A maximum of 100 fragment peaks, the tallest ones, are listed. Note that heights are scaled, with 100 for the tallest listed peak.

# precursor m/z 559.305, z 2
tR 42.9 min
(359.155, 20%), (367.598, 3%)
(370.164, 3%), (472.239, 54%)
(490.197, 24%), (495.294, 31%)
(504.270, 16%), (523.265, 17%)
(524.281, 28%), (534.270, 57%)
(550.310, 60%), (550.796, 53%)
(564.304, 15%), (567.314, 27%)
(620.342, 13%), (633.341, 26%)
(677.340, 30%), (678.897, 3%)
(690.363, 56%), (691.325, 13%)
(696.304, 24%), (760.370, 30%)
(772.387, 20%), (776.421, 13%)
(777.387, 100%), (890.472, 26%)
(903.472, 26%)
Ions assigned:
359.155 internal-SGVD
534.270 y4
550.310 precursor-18^2+
550.796 precursor-17^2+
567.314 b6-17
633.341 y5
690.363 y6
760.370 y7-17
777.387 y7
890.472 y8
Peptide: QVISGVDLMR (firm)
Modifications: none; Explained intensity: 58%; Protein match: Uncharacterized protein (CHLRE_06g251400v5, A8HYN3); Position in protein: 67-76; Precursor neutral mass: 1116.595 Da; Residues the ladder does not order: Q1-V2, D7-R10

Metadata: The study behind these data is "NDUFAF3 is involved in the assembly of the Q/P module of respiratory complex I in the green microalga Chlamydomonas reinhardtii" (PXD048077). The analysed material came from Chlamydomonas reinhardtii. The study asks how mitochondrial complex I, including the ferredoxin bridge and carbonic anhydrase domain, is assembled in Chlamydomonas reinhardtii, focusing on the assembly factor NDUFAF3. Mitochondria from a strain with C-terminally 3xFLAG-tagged NDUFAF3 were used for anti-FLAG immunoprecipitations, compared with wild-type mitochondria. Protein G immunoprecipitations with or without TYKY antibodies were also run, and interacting proteins were identified by mass spectrometry. Sample details: material: purified mitochondria; extract: immunoprecipitation eluate. Proteins were cut into peptides with trypsin. Spectra from Q Exactive.